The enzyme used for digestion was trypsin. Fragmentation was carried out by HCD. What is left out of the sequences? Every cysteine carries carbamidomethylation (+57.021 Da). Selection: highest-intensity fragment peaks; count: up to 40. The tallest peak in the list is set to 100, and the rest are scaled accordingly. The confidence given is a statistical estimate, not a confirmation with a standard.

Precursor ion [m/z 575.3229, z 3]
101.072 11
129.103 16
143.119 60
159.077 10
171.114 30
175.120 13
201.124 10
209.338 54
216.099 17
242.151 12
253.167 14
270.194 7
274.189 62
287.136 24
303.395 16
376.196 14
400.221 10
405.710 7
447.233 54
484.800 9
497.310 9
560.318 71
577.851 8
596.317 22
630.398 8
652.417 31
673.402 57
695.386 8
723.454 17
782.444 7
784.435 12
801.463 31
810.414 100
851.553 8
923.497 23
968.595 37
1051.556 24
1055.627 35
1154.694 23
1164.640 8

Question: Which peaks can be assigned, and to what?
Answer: 175.120 = y1 | 376.196 = y3 | 447.233 = y4 | 560.318 = y5 | 673.402 = y6 | 801.463 = y7 | 270.194 = b2 | 596.317 = b5 | 695.386 = b6 | 810.414 = b7 | 405.710 = b7^2+ | 923.497 = b8 | 1051.556 = b9 | 1164.640 = b10 | 784.435 = y7-17 | 253.167 = b2-17 | 242.151 = internal IQ | 101.072 = imm Q

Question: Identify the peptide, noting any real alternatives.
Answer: LRPNDVDIQLLANSR (very strong, 99%)
Likely interfering peptide: AVTGGAIVSPQLIKDVR (3+, m/z 575.34): 171.114 = b2 | 274.189 = y2 | 630.398 = y5 | 968.595 = y8 | 1055.627 = y9 | 1154.694 = y10